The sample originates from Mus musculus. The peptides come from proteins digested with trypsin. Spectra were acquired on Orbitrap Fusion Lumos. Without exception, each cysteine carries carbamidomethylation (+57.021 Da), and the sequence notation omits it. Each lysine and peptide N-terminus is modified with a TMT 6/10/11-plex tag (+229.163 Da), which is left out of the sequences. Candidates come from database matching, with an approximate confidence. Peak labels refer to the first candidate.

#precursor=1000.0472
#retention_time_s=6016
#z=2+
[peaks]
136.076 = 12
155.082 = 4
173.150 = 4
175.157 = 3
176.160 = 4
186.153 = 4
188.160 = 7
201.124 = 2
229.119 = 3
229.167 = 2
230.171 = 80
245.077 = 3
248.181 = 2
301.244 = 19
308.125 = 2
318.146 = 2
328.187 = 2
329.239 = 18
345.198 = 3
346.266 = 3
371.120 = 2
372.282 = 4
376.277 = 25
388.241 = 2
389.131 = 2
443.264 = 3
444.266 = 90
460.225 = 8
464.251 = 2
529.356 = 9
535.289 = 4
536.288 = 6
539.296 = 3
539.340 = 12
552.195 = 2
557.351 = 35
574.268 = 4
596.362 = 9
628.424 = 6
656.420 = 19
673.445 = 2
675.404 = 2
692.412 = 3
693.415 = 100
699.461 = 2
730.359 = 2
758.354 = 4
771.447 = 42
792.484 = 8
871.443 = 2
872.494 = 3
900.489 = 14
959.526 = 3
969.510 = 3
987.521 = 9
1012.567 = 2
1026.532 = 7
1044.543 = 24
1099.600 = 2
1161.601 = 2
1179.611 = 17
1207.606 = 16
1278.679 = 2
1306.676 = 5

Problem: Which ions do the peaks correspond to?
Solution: 136.076 = immonium Y; 155.082 = internal-PG; 201.124 = internal-DL-CO; 229.119 = internal-DL; 230.171 = cleaved tag; 245.077 = internal-DE; 301.244 = a1; 308.125 = internal-SGY; 318.146 = internal-PGY; 328.187 = internal-DLV; 329.239 = b1; 376.277 = y1; 389.131 = internal-DESG; 444.266 = b2; 529.356 = a3; 539.340 = y2; 557.351 = b3; 596.362 = y3; 628.424 = a4; 656.420 = b4; 675.404 = y4-H2O; 693.415 = y4; 771.447 = b5; 792.484 = y5; 872.494 = a6; 900.489 = b6; 959.526 = a7; 969.510 = b7-H2O; 987.521 = b7; 1012.567 = y7; 1026.532 = b8-H2O; 1044.543 = b8; 1099.600 = y8; 1179.611 = a9; 1207.606 = b9; 1278.679 = a10; 1306.676 = b10

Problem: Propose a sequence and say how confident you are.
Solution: VDLVDESGYVPGYK (prob. 99%)

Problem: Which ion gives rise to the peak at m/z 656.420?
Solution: Assignment for m/z 656.420: b4, i.e. the first 4 residues (VDLV), charge 1+.

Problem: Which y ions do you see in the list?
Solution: y1, y2, y3, y4, y5, y7 and y8.